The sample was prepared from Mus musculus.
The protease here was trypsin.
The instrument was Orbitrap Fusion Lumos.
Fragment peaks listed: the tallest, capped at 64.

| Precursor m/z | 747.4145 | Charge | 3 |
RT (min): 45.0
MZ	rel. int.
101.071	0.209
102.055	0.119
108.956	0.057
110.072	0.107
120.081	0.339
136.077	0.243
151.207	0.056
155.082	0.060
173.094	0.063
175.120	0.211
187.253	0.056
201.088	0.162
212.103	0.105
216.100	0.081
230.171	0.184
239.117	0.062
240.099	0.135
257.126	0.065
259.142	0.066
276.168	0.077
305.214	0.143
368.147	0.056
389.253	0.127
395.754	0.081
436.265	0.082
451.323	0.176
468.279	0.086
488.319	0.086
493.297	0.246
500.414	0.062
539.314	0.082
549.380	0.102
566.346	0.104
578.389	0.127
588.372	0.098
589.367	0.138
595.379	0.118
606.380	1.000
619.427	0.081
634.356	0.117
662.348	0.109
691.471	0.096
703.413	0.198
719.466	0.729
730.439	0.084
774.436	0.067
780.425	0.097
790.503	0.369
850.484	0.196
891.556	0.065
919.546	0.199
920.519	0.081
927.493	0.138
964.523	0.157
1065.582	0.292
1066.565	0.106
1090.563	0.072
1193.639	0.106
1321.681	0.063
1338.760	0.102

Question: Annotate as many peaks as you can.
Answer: 101.071 -> Imm-Q, 102.055 -> Imm-E, 120.081 -> Imm-F, 173.094 -> int(AE-CO), 175.120 -> y1, 201.088 -> int(AE), 216.100 -> int(TN), 257.126 -> int(QQ), 259.142 -> y2-NH3, 276.168 -> y2, 305.214 -> tag ion, 389.253 -> y3, 488.319 -> y4, 493.297 -> b2, 578.389 -> a3, 588.372 -> b3-H2O, 589.367 -> y5, 606.380 -> b3, 691.471 -> a4, 703.413 -> y6, 719.466 -> b4, 790.503 -> b5, 850.484 -> y7, 891.556 -> a6, 919.546 -> b6, 964.523 -> y8, 1065.582 -> y9, 1193.639 -> y10, 1321.681 -> y11

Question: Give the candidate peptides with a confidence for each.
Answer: [+304.2071]-TSLIAEQQTNFNTVLTR
Chance of being right: 99%